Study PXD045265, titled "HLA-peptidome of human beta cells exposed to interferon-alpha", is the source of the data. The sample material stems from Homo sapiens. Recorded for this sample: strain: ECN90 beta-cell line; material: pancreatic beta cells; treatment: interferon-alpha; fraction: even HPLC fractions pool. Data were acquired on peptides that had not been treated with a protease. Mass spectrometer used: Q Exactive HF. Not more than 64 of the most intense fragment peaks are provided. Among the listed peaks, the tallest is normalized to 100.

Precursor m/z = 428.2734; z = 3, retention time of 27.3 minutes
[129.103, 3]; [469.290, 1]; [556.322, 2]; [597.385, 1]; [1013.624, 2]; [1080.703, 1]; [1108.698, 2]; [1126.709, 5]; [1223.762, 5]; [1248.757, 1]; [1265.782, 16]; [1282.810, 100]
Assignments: {"1282.810": "p", "1126.709": "y9", "1013.624": "y8", "1108.698": "b9", "556.322": "y4-NH3", "597.385": "b5", "1080.703": "a9", "469.290": "b4"}
First choice: RIAQKIIRER
Assignment confidence: strong
Lower-ranked matches: nothing close
Mods: none
Formula: C55H103N21O14
Calculated mass: 1281.7993 Da
Precursor mass error: -0.8 ppm
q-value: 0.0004
Organism: Homo sapiens
Measured neutral mass: 1281.798 Da
Residues whose order the peaks leave open: A3-Q4, I6-E9